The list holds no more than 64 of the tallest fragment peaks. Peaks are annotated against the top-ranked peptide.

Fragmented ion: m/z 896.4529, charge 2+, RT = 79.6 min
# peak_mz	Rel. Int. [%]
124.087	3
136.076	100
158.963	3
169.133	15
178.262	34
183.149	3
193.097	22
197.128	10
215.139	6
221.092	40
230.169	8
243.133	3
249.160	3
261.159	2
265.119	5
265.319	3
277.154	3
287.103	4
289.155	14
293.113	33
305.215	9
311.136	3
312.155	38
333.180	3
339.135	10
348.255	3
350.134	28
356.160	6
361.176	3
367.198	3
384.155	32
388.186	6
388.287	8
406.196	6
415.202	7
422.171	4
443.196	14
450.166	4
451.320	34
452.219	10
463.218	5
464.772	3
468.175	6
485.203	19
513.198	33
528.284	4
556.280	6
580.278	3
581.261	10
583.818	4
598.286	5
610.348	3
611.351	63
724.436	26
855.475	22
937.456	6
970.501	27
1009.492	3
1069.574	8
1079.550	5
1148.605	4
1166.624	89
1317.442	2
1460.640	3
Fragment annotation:
451.320 → y1 +K(tmtpro)
611.351 → y2 +C(cam)
724.436 → y3 +L
855.475 → y4 +M
970.501 → y5 +D
1069.574 → y6 +V
1166.624 → y7 +P
583.818 → y7(2+)
221.092 → b2 +YG
384.155 → b3 +Y
513.198 → b4 +E
1148.605 → y7-18
193.097 → a2
356.160 → a3
485.203 → a4
169.133 → internal PV-28
197.128 → internal PV
215.139 → internal EI-28
243.133 → internal EI
265.119 → internal YE-28
293.113 → internal YE
312.155 → internal PVD
350.134 → internal GYE
388.186 → internal YEI-18
406.196 → internal YEI
443.196 → internal PVDM
463.218 → internal GYEI
556.280 → internal PVDML
136.076 → imm Y
305.215 → tag ion
Proposed peptides:
1. YGYEIPVDMLC(cam)K(tmtpro) | secure
Calculated mass: 1790.8908 Da
Explained intensity: 79%
Backbone bonds with an ion: 10 of 11
Source protein: Proteasome subunit alpha type-6 (Psma6, Q9QUM9)
Residues: 105-116
Taxon: Mus musculus
Observed mass: 1790.891 Da

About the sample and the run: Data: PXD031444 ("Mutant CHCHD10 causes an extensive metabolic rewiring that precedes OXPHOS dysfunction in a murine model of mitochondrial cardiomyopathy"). Sampled organism(s): Mus musculus. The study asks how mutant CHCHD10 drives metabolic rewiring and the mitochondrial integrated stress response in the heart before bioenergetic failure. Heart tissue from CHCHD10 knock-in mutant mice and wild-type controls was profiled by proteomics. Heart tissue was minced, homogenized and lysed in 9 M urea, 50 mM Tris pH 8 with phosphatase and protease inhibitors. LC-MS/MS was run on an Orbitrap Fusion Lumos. The sample: material: heart. The proteins had been digested by trypsin. Acquisition details: instrument Orbitrap Fusion Lumos, fragmentation HCD.